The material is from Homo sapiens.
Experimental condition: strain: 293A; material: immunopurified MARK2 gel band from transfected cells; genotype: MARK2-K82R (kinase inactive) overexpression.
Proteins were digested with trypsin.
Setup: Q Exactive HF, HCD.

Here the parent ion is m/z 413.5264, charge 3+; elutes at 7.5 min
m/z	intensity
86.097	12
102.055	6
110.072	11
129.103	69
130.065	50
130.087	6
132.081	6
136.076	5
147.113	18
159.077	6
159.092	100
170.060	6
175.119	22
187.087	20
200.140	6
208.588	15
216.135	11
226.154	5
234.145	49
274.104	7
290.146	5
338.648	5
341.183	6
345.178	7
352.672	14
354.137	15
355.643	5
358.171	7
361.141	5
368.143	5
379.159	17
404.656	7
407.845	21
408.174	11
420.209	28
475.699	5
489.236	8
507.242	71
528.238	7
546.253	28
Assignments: 147.113 (y1), 234.145 (y2), 420.209 (y4), 507.242 (y5), 358.171 (b4), 546.253 (b6), 129.103 (y1-H2O), 130.087 (y1-NH3), 216.135 (y2-H2O), 345.178 (y3-H2O), 489.236 (y5-H2O), 338.648 (y6-NH3 2+), 528.238 (b6-H2O), 274.104 (internal SGE), 102.055 (Imm-E), 159.092 (Imm-W)
Interpretation: GGKN[Deamidated]STWSGESK [good]
Modifications: deamidation on N4; Precursor error: -0.1 ppm; Explained intensity: 61%; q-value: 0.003; Stretches of unproven order: G1-N4, S5-T6, G9-E10